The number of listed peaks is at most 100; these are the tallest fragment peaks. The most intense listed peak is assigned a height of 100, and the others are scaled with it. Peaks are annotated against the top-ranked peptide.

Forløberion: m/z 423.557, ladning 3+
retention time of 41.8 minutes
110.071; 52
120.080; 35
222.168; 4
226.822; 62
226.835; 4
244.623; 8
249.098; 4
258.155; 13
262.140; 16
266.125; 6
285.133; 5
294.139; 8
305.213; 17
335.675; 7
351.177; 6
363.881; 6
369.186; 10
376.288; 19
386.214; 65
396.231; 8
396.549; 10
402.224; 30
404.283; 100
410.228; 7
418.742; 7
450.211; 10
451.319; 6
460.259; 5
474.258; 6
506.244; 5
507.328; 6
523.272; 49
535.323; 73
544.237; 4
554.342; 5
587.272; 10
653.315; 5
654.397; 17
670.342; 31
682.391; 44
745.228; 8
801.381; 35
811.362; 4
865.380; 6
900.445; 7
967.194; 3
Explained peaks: [(404.283, "b1"), (535.323, "b2"), (386.214, "y3-CH4SO"), (110.071, "imm. H"), (523.272, "y4-CH4SO"), (682.391, "b3"), (120.080, "imm. F"), (801.381, "y6-CH4SO"), (670.342, "y5-CH4SO"), (402.224, "precursor-CH4SO 3+"), (376.288, "a1"), (654.397, "a3"), (305.213, "cleaved tag"), (262.140, "y4-CH4SO 2+"), (258.155, "y2-CH4SO"), (450.211, "y3"), (587.272, "y4"), (294.139, "y4 2+"), (410.228, "b4 2+"), (865.380, "y6"), (474.258, "b5 2+"), (507.328, "a2"), (266.125, "int(HQ)"), (285.133, "int(FH)"), (544.237, "int(MFHQ)")]
What it could be:
1) (tmtpro)-VMFHQM(ox)R (99%)
Modified residues: a TMTpro tag on the N-terminus and oxidation on M6 | Chemical formula: C49[13C]7H90N14[15N]2O13S2 | Monoisotopic mass: 1267.6490 Da | Backbone bonds with an ion: 5 of 6 | Observed mass: 1267.649 Da

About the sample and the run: The peptides result from digestion with trypsin. Spectra were acquired on Orbitrap Fusion Lumos.